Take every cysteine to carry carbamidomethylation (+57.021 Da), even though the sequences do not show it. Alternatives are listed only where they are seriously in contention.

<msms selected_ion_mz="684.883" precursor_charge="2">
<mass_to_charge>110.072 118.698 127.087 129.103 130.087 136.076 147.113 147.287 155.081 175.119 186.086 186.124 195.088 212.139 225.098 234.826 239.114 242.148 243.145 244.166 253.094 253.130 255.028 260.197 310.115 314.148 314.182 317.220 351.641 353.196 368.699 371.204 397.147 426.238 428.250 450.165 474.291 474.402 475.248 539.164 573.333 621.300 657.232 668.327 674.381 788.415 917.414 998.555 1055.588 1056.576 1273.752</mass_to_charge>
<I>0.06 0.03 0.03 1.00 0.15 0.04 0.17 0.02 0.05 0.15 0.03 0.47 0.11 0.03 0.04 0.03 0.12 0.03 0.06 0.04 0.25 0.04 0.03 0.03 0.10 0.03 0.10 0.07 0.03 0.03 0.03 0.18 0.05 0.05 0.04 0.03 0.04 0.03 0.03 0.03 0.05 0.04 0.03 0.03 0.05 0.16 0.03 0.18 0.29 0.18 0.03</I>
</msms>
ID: AGGKGPLNTGAQGIK (confidence 99%)
Modifications: none; Calculated monoisotopic mass: 1367.7521 Da; Intensity explained: 53%; Backbone bonds with an ion: 9 of 14; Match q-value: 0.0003; Species: Neurospora crassa; Neutral mass: 1367.751 Da; Order taken from the database: A1-G3, P6-L7, G10-Q12
Explained peaks:
y(1)-H2O 129.103
y(1)-NH3 130.087
y(1) 147.113
b(3) 186.086
int. GGK 243.145
y(2) 260.197
int. GAQG 314.148
b(4) 314.182
y(3) 317.220
b(5)-H2O 353.196
b(5) 371.204
y(4)-NH3 428.250
y(6) 573.333
y(7) 674.381
y(8) 788.415
y(10) 998.555
y(11) 1055.588

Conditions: Species of origin: Neurospora crassa. Experimental condition: strain: FGSC 2489; genotype: wild type; medium: Vogel's salts, pre-grown on 2% sucrose; treatment: D-xylose; dose: 2 mM; time: 2 minute. The peptides result from digestion with trypsin. What were the spectra measured on? Q Exactive.